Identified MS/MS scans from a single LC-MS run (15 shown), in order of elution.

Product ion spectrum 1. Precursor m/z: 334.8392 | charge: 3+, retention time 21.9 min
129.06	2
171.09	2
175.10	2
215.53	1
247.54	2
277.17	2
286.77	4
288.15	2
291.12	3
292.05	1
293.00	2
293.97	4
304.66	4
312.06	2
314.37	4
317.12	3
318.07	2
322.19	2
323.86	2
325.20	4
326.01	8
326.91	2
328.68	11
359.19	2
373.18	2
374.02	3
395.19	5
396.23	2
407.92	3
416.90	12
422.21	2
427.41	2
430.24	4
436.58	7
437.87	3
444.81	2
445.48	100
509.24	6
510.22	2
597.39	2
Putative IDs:
#1 IGSHVSMSGK - secure
PTMs: none
Intensity explained: 65%
Neutral mass: 1001.496 Da
Fragment ions:
129.06	2	unknown
171.09	2	b2
175.10	2	unknown
215.53	1	unknown
247.54	2	b5(2+)
277.17	2	unknown
286.77	4	unknown
288.15	2	unknown
291.12	3	unknown
292.05	1	unknown
293.00	2	unknown
293.97	4	unknown
304.66	4	y6(2+)
312.06	2	unknown
314.37	4	unknown
317.12	3	unknown
318.07	2	unknown
322.19	2	unknown
323.86	2	unknown
325.20	4	unknown
326.01	8	unknown
326.91	2	unknown
328.68	11	prec-18(3+)
359.19	2	unknown
373.18	2	unknown
374.02	3	unknown
395.19	5	b4
396.23	2	b4 iso1
407.92	3	unknown
416.90	12	y8(2+)
422.21	2	y4
427.41	2	unknown
430.24	4	unknown
436.58	7	unknown
437.87	3	unknown
444.81	2	unknown
445.48	100	y9(2+)
509.24	6	y5
510.22	2	y5 iso1
597.39	2	unknown

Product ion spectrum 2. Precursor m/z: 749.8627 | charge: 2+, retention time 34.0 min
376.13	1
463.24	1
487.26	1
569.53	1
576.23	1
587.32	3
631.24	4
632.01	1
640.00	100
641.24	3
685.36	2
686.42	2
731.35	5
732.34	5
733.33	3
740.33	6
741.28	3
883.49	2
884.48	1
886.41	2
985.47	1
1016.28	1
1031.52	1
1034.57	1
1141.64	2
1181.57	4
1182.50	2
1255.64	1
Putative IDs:
#1 GYPPVVNHEEETK - probable
PTMs: none
Intensity explained: 67%
Neutral mass: 1497.711 Da
Fragment ions:
376.13	1	unknown
463.24	1	unknown
487.26	1	unknown
569.53	1	unknown
576.23	1	unknown
587.32	3	unknown
631.24	4	unknown
632.01	1	unknown
640.00	100	y11(2+)
641.24	3	unknown
685.36	2	unknown
686.42	2	unknown
731.35	5	unknown
732.34	5	unknown
733.33	3	unknown
740.33	6	unknown
741.28	3	unknown
883.49	2	unknown
884.48	1	unknown
886.41	2	y7
985.47	1	unknown
1016.28	1	unknown
1031.52	1	unknown
1034.57	1	unknown
1141.64	2	unknown
1181.57	4	y10
1182.50	2	y10 iso1
1255.64	1	unknown

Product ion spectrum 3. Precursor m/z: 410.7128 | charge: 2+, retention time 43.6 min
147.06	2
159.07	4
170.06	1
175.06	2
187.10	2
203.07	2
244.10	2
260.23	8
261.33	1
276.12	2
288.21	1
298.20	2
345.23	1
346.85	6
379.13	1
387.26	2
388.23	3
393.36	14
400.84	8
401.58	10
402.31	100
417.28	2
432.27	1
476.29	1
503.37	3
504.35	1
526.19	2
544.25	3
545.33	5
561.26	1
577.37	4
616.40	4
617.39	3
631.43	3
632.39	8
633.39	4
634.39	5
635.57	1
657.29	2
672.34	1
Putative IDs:
#1 WGTSELK - secure
PTMs: none
Intensity explained: 14%
Neutral mass: 819.411 Da
Fragment ions:
147.06	2	unknown
159.07	4	unknown
170.06	1	unknown
175.06	2	unknown
187.10	2	unknown
203.07	2	unknown
244.10	2	unknown
260.23	8	y2
261.33	1	unknown
276.12	2	unknown
288.21	1	unknown
298.20	2	unknown
345.23	1	unknown
346.85	6	unknown
379.13	1	unknown
387.26	2	unknown
388.23	3	unknown
393.36	14	unknown
400.84	8	unknown
401.58	10	prec-18(2+)
402.31	100	unknown
417.28	2	unknown
432.27	1	unknown
476.29	1	unknown
503.37	3	unknown
504.35	1	unknown
526.19	2	unknown
544.25	3	unknown
545.33	5	unknown
561.26	1	unknown
577.37	4	y5
616.40	4	y6-18
617.39	3	unknown
631.43	3	unknown
632.39	8	unknown
633.39	4	unknown
634.39	5	y6
635.57	1	y6 iso1
657.29	2	unknown
672.34	1	unknown

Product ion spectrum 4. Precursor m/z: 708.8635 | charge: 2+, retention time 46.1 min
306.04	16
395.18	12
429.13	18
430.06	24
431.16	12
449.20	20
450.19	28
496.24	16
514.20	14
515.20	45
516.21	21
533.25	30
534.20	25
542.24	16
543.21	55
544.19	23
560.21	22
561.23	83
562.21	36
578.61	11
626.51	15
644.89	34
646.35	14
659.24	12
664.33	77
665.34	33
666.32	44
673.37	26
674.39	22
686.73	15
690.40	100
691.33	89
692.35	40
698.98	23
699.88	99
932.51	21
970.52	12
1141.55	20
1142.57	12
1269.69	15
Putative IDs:
#1 EIELGGGDEKIEK - probable
PTMs: none
Intensity explained: 17%
Neutral mass: 1415.712 Da
Fragment ions:
306.04	16	unknown
395.18	12	unknown
429.13	18	unknown
430.06	24	unknown
431.16	12	unknown
449.20	20	unknown
450.19	28	unknown
496.24	16	unknown
514.20	14	a5
515.20	45	unknown
516.21	21	unknown
533.25	30	unknown
534.20	25	unknown
542.24	16	b5
543.21	55	unknown
544.19	23	unknown
560.21	22	unknown
561.23	83	unknown
562.21	36	unknown
578.61	11	unknown
626.51	15	unknown
644.89	34	unknown
646.35	14	y5
659.24	12	unknown
664.33	77	unknown
665.34	33	unknown
666.32	44	unknown
673.37	26	unknown
674.39	22	unknown
686.73	15	unknown
690.40	100	unknown
691.33	89	unknown
692.35	40	unknown
698.98	23	unknown
699.88	99	prec-18(2+)
932.51	21	y9
970.52	12	unknown
1141.55	20	b11
1142.57	12	b11 iso1
1269.69	15	y12-18

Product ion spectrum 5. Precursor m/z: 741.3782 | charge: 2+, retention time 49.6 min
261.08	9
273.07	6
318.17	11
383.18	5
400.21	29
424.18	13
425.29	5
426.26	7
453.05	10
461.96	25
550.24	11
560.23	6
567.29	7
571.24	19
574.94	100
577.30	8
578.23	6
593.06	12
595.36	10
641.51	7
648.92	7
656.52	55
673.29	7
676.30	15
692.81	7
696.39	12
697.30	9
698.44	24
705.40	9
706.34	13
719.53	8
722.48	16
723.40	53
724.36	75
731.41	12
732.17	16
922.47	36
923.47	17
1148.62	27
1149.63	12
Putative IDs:
#1 GIYPEPNTNIAHR - probable
PTMs: none
Intensity explained: 41%
Neutral mass: 1480.742 Da
Fragment ions:
261.08	9	unknown
273.07	6	unknown
318.17	11	unknown
383.18	5	y3
400.21	29	unknown
424.18	13	unknown
425.29	5	unknown
426.26	7	unknown
453.05	10	unknown
461.96	25	y8(2+)
550.24	11	unknown
560.23	6	b5
567.29	7	unknown
571.24	19	unknown
574.94	100	y10(2+)
577.30	8	unknown
578.23	6	unknown
593.06	12	unknown
595.36	10	unknown
641.51	7	unknown
648.92	7	unknown
656.52	55	y11(2+)
673.29	7	unknown
676.30	15	unknown
692.81	7	unknown
696.39	12	unknown
697.30	9	unknown
698.44	24	unknown
705.40	9	unknown
706.34	13	unknown
719.53	8	unknown
722.48	16	unknown
723.40	53	unknown
724.36	75	unknown
731.41	12	unknown
732.17	16	prec-18(2+)
922.47	36	y8
923.47	17	y8 iso1
1148.62	27	y10
1149.63	12	y10 iso1

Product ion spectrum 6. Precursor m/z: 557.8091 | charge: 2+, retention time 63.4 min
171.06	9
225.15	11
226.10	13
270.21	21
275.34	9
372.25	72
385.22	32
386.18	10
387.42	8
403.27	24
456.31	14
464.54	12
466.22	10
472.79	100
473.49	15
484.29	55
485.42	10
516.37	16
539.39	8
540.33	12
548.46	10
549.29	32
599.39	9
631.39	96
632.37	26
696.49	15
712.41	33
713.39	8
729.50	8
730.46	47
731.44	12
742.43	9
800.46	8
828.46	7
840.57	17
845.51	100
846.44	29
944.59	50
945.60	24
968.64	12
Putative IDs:
#1 GIVDVDLQQK - secure
PTMs: none
Intensity explained: 79%
Neutral mass: 1113.604 Da
Fragment ions:
171.06	9	b2
225.15	11	unknown
226.10	13	unknown
270.21	21	b3
275.34	9	y2
372.25	72	unknown
385.22	32	b4
386.18	10	b4 iso1
387.42	8	unknown
403.27	24	y3
456.31	14	a5
464.54	12	unknown
466.22	10	b5-18
472.79	100	y8(2+)
473.49	15	unknown
484.29	55	b5
485.42	10	b5 iso1
516.37	16	y4
539.39	8	unknown
540.33	12	unknown
548.46	10	unknown
549.29	32	prec-18(2+)
599.39	9	b6
631.39	96	y5
632.37	26	y5 iso1
696.49	15	unknown
712.41	33	b7
713.39	8	unknown
729.50	8	unknown
730.46	47	y6
731.44	12	y6 iso1
742.43	9	unknown
800.46	8	unknown
828.46	7	y7-17
840.57	17	b8
845.51	100	y7
846.44	29	y7 iso1
944.59	50	y8
945.60	24	y8 iso1
968.64	12	b9

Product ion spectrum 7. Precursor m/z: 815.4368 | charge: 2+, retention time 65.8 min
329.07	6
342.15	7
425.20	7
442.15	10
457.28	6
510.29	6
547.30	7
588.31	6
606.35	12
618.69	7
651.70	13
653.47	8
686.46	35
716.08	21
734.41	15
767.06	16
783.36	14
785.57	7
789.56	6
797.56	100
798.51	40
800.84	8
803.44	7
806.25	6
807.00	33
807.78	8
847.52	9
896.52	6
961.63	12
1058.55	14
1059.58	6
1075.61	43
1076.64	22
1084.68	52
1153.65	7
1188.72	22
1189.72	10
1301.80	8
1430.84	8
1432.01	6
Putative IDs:
#1 AQELINNLKEQMAK - secure
PTMs: none
Intensity explained: 44%
Neutral mass: 1628.859 Da
Fragment ions:
329.07	6	b3
342.15	7	unknown
425.20	7	b4-17
442.15	10	b4
457.28	6	unknown
510.29	6	unknown
547.30	7	unknown
588.31	6	y5-18
606.35	12	y5
618.69	7	unknown
651.70	13	y11(2+)
653.47	8	unknown
686.46	35	unknown
716.08	21	y12(2+)
734.41	15	y6
767.06	16	unknown
783.36	14	b7
785.57	7	unknown
789.56	6	unknown
797.56	100	unknown
798.51	40	unknown
800.84	8	unknown
803.44	7	unknown
806.25	6	unknown
807.00	33	unknown
807.78	8	unknown
847.52	9	y7
896.52	6	b8
961.63	12	y8
1058.55	14	y9-17
1059.58	6	y9-17 iso1
1075.61	43	y9
1076.64	22	y9 iso1
1084.68	52	unknown
1153.65	7	b10
1188.72	22	y10
1189.72	10	y10 iso1
1301.80	8	y11
1430.84	8	y12
1432.01	6	y12 iso1

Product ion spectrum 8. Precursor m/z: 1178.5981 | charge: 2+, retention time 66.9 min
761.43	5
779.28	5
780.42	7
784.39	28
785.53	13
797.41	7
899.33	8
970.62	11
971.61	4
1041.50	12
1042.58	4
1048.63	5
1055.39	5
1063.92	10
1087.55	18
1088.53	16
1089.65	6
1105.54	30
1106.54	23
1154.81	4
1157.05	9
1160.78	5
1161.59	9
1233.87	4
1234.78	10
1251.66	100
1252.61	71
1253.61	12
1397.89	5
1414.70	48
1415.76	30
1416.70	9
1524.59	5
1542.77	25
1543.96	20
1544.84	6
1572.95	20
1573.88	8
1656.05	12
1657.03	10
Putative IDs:
#1 TENGLGEIKYPLAADTNHAVSR - probable
PTMs: none
Intensity explained: 74%
Neutral mass: 2355.182 Da
Fragment ions:
761.43	5	unknown
779.28	5	unknown
780.42	7	unknown
784.39	28	y7
785.53	13	y7 iso1
797.41	7	b8-17
899.33	8	y8
970.62	11	y9
971.61	4	y9 iso1
1041.50	12	y10
1042.58	4	y10 iso1
1048.63	5	unknown
1055.39	5	unknown
1063.92	10	unknown
1087.55	18	b10-18
1088.53	16	unknown
1089.65	6	unknown
1105.54	30	b10
1106.54	23	b10 iso1
1154.81	4	unknown
1157.05	9	unknown
1160.78	5	unknown
1161.59	9	unknown
1233.87	4	unknown
1234.78	10	unknown
1251.66	100	y12
1252.61	71	y12 iso1
1253.61	12	unknown
1397.89	5	unknown
1414.70	48	y13
1415.76	30	y13 iso1
1416.70	9	unknown
1524.59	5	unknown
1542.77	25	y14
1543.96	20	y14 iso1
1544.84	6	unknown
1572.95	20	unknown
1573.88	8	unknown
1656.05	12	y15
1657.03	10	y15 iso1

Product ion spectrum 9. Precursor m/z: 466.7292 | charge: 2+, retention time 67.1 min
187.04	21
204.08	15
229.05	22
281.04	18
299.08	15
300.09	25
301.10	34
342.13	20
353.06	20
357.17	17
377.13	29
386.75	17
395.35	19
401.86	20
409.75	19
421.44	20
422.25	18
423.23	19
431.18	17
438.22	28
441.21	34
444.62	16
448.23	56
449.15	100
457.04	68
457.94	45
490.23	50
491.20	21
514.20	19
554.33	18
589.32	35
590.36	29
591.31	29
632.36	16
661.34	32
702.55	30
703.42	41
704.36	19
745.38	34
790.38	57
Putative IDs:
#1 AAEFYFGK - secure
PTMs: none
Intensity explained: 14%
Neutral mass: 931.444 Da
Fragment ions:
187.04	21	y2-17
204.08	15	y2
229.05	22	unknown
281.04	18	unknown
299.08	15	unknown
300.09	25	unknown
301.10	34	unknown
342.13	20	unknown
353.06	20	unknown
357.17	17	unknown
377.13	29	unknown
386.75	17	unknown
395.35	19	unknown
401.86	20	unknown
409.75	19	unknown
421.44	20	unknown
422.25	18	unknown
423.23	19	unknown
431.18	17	y7(2+)
438.22	28	unknown
441.21	34	unknown
444.62	16	unknown
448.23	56	unknown
449.15	100	unknown
457.04	68	unknown
457.94	45	unknown
490.23	50	unknown
491.20	21	unknown
514.20	19	y4
554.33	18	unknown
589.32	35	unknown
590.36	29	unknown
591.31	29	unknown
632.36	16	unknown
661.34	32	y5
702.55	30	unknown
703.42	41	unknown
704.36	19	unknown
745.38	34	unknown
790.38	57	y6

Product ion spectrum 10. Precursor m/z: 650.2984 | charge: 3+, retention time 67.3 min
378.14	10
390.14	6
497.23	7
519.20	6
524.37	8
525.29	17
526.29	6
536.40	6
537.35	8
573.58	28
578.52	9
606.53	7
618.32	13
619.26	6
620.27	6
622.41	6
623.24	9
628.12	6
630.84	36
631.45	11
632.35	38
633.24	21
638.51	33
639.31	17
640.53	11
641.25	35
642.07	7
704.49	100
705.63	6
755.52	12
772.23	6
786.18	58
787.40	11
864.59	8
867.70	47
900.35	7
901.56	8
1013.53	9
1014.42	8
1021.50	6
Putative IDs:
#1 QSYYFDNLYHQTGQGK - secure
PTMs: none
Intensity explained: 52%
Neutral mass: 1947.873 Da
Fragment ions:
378.14	10	y7(2+)
390.14	6	unknown
497.23	7	unknown
519.20	6	unknown
524.37	8	unknown
525.29	17	b4-17
526.29	6	b4-17 iso1
536.40	6	unknown
537.35	8	unknown
573.58	28	y10(2+)
578.52	9	unknown
606.53	7	unknown
618.32	13	y6
619.26	6	y6 iso1
620.27	6	unknown
622.41	6	unknown
623.24	9	unknown
628.12	6	unknown
630.84	36	y11(2+)
631.45	11	unknown
632.35	38	unknown
633.24	21	unknown
638.51	33	unknown
639.31	17	unknown
640.53	11	unknown
641.25	35	unknown
642.07	7	unknown
704.49	100	y12(2+)
705.63	6	unknown
755.52	12	y7
772.23	6	unknown
786.18	58	y13(2+)
787.40	11	unknown
864.59	8	unknown
867.70	47	y14(2+)
900.35	7	unknown
901.56	8	unknown
1013.53	9	b8-18 or y9-18
1014.42	8	unknown
1021.50	6	unknown

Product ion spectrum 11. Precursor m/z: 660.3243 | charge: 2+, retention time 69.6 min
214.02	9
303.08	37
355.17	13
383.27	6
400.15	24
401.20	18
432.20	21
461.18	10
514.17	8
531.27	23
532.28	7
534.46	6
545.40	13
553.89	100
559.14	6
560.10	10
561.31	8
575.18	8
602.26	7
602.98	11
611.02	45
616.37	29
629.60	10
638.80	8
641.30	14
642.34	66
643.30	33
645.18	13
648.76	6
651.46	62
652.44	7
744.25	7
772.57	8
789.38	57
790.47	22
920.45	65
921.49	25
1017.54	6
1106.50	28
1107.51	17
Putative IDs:
#1 VNWMEEVEKR - secure
PTMs: none
Intensity explained: 72%
Neutral mass: 1318.634 Da
Fragment ions:
214.02	9	b2
303.08	37	y2
355.17	13	unknown
383.27	6	b3-17
400.15	24	b3
401.20	18	unknown
432.20	21	y3
461.18	10	y7(2+)
514.17	8	b4-17
531.27	23	y4 or b4
532.28	7	unknown
534.46	6	unknown
545.40	13	unknown
553.89	100	y8(2+)
559.14	6	unknown
560.10	10	unknown
561.31	8	unknown
575.18	8	unknown
602.26	7	unknown
602.98	11	unknown
611.02	45	y9(2+)
616.37	29	unknown
629.60	10	unknown
638.80	8	unknown
641.30	14	unknown
642.34	66	b5-18 or y5-18
643.30	33	unknown
645.18	13	unknown
648.76	6	unknown
651.46	62	prec-18(2+)
652.44	7	unknown
744.25	7	unknown
772.57	8	unknown
789.38	57	y6
790.47	22	y6 iso1
920.45	65	y7
921.49	25	y7 iso1
1017.54	6	b8
1106.50	28	y8
1107.51	17	y8 iso1

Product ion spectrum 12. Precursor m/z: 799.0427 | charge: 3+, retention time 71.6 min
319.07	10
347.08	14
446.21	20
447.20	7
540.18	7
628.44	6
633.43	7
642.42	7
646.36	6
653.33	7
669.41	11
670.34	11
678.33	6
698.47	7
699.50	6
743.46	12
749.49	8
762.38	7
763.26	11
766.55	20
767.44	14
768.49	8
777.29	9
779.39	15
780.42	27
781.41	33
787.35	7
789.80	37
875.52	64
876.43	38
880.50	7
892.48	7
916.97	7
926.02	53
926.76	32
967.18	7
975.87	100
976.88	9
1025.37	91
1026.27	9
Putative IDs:
#1 C(cam)WVVTPEVGEDKDHPTLC(cam)PR - probable
PTMs: carbamidomethylation on C1 and carbamidomethylation on C18
Intensity explained: 52%
Neutral mass: 2394.106 Da
Fragment ions:
319.07	10	a2
347.08	14	b2
446.21	20	b3
447.20	7	b3 iso1
540.18	7	unknown
628.44	6	unknown
633.43	7	unknown
642.42	7	unknown
646.36	6	unknown
653.33	7	unknown
669.41	11	unknown
670.34	11	unknown
678.33	6	unknown
698.47	7	unknown
699.50	6	unknown
743.46	12	y6 or b6
749.49	8	b13-18(2+)
762.38	7	y13(2+)
763.26	11	unknown
766.55	20	unknown
767.44	14	unknown
768.49	8	unknown
777.29	9	unknown
779.39	15	unknown
780.42	27	unknown
781.41	33	unknown
787.35	7	unknown
789.80	37	unknown
875.52	64	y15(2+) or b15(2+)
876.43	38	unknown
880.50	7	y7
892.48	7	unknown
916.97	7	unknown
926.02	53	y16(2+) or b16(2+)
926.76	32	unknown
967.18	7	unknown
975.87	100	y17(2+)
976.88	9	unknown
1025.37	91	y18(2+)
1026.27	9	unknown

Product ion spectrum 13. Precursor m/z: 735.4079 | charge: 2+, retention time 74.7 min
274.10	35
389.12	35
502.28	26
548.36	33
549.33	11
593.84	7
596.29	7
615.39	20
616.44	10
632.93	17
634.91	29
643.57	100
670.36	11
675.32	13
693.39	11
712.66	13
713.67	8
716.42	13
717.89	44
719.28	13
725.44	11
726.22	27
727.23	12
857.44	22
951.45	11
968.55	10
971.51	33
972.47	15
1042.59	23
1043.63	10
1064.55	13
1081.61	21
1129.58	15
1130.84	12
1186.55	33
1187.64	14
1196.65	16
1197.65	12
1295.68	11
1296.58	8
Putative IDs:
#1 AIVGSANNQLLDVR - secure
PTMs: none
Intensity explained: 70%
Neutral mass: 1468.801 Da
Fragment ions:
274.10	35	y2
389.12	35	y3
502.28	26	y4
548.36	33	unknown
549.33	11	unknown
593.84	7	y11(2+)
596.29	7	b7-17
615.39	20	y5
616.44	10	y5 iso1
632.93	17	unknown
634.91	29	unknown
643.57	100	y12(2+)
670.36	11	unknown
675.32	13	unknown
693.39	11	unknown
712.66	13	unknown
713.67	8	unknown
716.42	13	unknown
717.89	44	unknown
719.28	13	unknown
725.44	11	y6-18
726.22	27	prec-18(2+)
727.23	12	unknown
857.44	22	y7
951.45	11	b10-17
968.55	10	b10
971.51	33	y8
972.47	15	y8 iso1
1042.59	23	y9
1043.63	10	y9 iso1
1064.55	13	b11-17
1081.61	21	b11
1129.58	15	y10
1130.84	12	unknown
1186.55	33	y11
1187.64	14	y11 iso1
1196.65	16	b12
1197.65	12	b12 iso1
1295.68	11	b13
1296.58	8	b13 iso1

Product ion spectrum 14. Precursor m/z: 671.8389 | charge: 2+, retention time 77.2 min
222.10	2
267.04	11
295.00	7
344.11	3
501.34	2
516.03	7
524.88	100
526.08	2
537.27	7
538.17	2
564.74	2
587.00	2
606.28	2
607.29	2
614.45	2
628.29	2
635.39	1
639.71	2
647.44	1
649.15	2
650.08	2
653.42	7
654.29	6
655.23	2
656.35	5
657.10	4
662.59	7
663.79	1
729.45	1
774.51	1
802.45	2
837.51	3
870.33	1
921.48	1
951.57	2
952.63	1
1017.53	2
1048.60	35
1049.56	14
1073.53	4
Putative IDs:
#1 MYPNSDYIVIK - secure
PTMs: none
Intensity explained: 66%
Neutral mass: 1341.663 Da
Fragment ions:
222.10	2	unknown
267.04	11	a2
295.00	7	b2
344.11	3	unknown
501.34	2	unknown
516.03	7	unknown
524.88	100	y9(2+)
526.08	2	unknown
537.27	7	unknown
538.17	2	unknown
564.74	2	unknown
587.00	2	unknown
606.28	2	y10(2+)
607.29	2	unknown
614.45	2	unknown
628.29	2	unknown
635.39	1	unknown
639.71	2	unknown
647.44	1	unknown
649.15	2	unknown
650.08	2	unknown
653.42	7	unknown
654.29	6	unknown
655.23	2	unknown
656.35	5	unknown
657.10	4	unknown
662.59	7	unknown
663.79	1	unknown
729.45	1	unknown
774.51	1	unknown
802.45	2	unknown
837.51	3	y7
870.33	1	unknown
921.48	1	unknown
951.57	2	unknown
952.63	1	unknown
1017.53	2	unknown
1048.60	35	y9
1049.56	14	y9 iso1
1073.53	4	unknown

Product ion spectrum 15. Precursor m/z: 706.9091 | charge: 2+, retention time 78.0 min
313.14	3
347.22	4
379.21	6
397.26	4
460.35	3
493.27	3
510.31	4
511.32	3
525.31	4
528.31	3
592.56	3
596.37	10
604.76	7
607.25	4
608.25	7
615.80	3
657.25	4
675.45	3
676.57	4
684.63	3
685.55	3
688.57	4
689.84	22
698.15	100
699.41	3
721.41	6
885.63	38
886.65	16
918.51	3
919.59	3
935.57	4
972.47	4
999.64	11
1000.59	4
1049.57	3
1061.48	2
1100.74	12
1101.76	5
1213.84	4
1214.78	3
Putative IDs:
#1 QAITNPNTIISIK - secure
PTMs: none
Intensity explained: 68%
Neutral mass: 1411.804 Da
Fragment ions:
313.14	3	b3
347.22	4	y3
379.21	6	unknown
397.26	4	b4-17
460.35	3	y4
493.27	3	unknown
510.31	4	b5-18
511.32	3	unknown
525.31	4	unknown
528.31	3	b5
592.56	3	unknown
596.37	10	unknown
604.76	7	unknown
607.25	4	unknown
608.25	7	unknown
615.80	3	unknown
657.25	4	unknown
675.45	3	unknown
676.57	4	unknown
684.63	3	unknown
685.55	3	unknown
688.57	4	unknown
689.84	22	unknown
698.15	100	prec-18(2+)
699.41	3	unknown
721.41	6	b7-18
885.63	38	y8
886.65	16	y8 iso1
918.51	3	unknown
919.59	3	unknown
935.57	4	b9-18
972.47	4	unknown
999.64	11	y9
1000.59	4	y9 iso1
1049.57	3	b10-17
1061.48	2	unknown
1100.74	12	y10
1101.76	5	y10 iso1
1213.84	4	y11
1214.78	3	y11 iso1

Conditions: Source species: Thermaerobacillus caldiproteolyticus. Conditions of this sample: strain: 1A02591; material: culture supernatant (secretome); medium: casein medium (0.3% casein, 0.2% yeast extract, artificial seawater, pH 7.5); time: 12 h growth at 55°C; extract: TCA/acetone precipitated proteins, trypsin digest; genome: JAEILW000000000. Cleaved with trypsin. Instrument and fragmentation method: LTQ Orbitrap Elite, CID. The fragment scans are low resolution (about ±0.5 m/z).